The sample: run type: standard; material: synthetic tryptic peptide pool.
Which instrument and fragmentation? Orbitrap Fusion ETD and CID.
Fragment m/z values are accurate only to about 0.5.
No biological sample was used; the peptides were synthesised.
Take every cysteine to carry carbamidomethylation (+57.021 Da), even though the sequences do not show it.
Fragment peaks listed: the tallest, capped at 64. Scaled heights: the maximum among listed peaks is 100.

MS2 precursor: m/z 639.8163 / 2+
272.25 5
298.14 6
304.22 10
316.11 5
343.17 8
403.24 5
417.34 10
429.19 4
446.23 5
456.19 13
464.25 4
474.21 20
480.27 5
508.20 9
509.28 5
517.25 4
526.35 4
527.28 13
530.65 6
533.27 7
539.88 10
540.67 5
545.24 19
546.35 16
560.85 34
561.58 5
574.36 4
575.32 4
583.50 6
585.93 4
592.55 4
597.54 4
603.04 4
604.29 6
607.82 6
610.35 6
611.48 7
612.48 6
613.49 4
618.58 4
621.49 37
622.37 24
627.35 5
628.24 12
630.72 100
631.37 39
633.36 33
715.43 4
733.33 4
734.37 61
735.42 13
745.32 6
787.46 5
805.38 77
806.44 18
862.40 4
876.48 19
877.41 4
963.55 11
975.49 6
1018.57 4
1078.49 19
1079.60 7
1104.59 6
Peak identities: y2+ +ER 304.22, y3+ +L 417.34, y4+ +E 546.35, y5+ +S 633.36, y6+ +T 734.37, y7+ +A 805.38, y8+ +A 876.48, b4+ 403.24, b5+ +A 474.21, b6+ +A 545.24, b8+ +TS 733.33, b9+ +E 862.40, b10+ +L 975.49, b11+ +E 1104.59, y7-H2O+ 787.46, b3-H2O+ 272.25, b5-H2O+ 456.19, b6-H2O+ 527.28, b7-H2O+ 628.24, b8-H2O+ 715.43, a5+ 446.23, a6+ 517.25, precursor-H2O++ 630.72, y6+ isotope 735.42, y7+ isotope 806.44, y8+ isotope 877.41
Possible peptides:
  SDSIAATSELER, 0.98
Bond coverage: 8 of 11
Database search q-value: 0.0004
Specificity: one end was not made by the enzyme
Residues the ladder does not order: S1-I4